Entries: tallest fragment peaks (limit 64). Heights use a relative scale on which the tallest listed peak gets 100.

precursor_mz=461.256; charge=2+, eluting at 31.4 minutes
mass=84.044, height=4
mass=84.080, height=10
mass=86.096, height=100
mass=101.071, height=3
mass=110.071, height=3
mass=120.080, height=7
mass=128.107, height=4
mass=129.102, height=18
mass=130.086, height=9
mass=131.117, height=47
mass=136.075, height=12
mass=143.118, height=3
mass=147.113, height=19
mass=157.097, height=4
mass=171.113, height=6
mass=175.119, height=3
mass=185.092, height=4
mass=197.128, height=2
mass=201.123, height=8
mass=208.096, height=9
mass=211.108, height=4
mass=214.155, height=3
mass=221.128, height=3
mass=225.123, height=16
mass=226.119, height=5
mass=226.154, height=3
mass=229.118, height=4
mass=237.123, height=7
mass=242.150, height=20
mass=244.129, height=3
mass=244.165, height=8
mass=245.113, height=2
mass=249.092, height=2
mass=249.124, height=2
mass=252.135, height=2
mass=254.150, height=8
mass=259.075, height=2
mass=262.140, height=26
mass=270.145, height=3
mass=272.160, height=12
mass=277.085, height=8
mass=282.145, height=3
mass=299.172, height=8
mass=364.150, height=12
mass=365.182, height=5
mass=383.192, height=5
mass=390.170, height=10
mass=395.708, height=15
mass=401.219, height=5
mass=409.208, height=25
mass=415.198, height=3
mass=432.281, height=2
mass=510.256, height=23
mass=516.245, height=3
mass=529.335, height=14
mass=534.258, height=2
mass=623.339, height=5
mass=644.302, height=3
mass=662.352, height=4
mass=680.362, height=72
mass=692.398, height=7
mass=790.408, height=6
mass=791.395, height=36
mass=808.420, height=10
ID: LQGLTFDK
Confidence in the match: 99%
Modified residues: none
Formula: C42H68N10O13
Matched intensity: 71%
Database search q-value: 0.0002
Annotation: y1 = 147.113, y2 = 262.140, y3 = 409.208, y4 = 510.256, y5 = 623.339, y6 = 680.362, y7 = 808.420, b2 = 242.150, b3 = 299.172, y1-H2O = 129.102, y1-NH3 = 130.086, y2-H2O = 244.129, y2-NH3 = 245.113, y6-H2O = 662.352, y7-H2O = 790.408, y7-NH3 = 791.395, y7-H2O^2 = 395.708, b2-NH3 = 225.123, b3-NH3 = 282.145, a2 = 214.155, internal GL-CO = 143.118, internal GL = 171.113, internal TF-CO = 221.128, internal TF = 249.124, internal GLT-H2O = 254.150, internal GLT = 272.160, internal TFD = 364.150, immonium Q-NH3 = 84.044, immonium K-NH3 = 84.080, immonium L/I = 86.096, immonium Q = 101.071, immonium F = 120.080

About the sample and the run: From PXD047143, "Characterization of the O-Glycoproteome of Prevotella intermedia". Sampled organism(s): Prevotella intermedia ATCC 25611 = DSM 20706. Sample conditions: strain: ATCC 25611. Enzyme: trypsin. Tandem mass spectra were obtained on Orbitrap Fusion Lumos.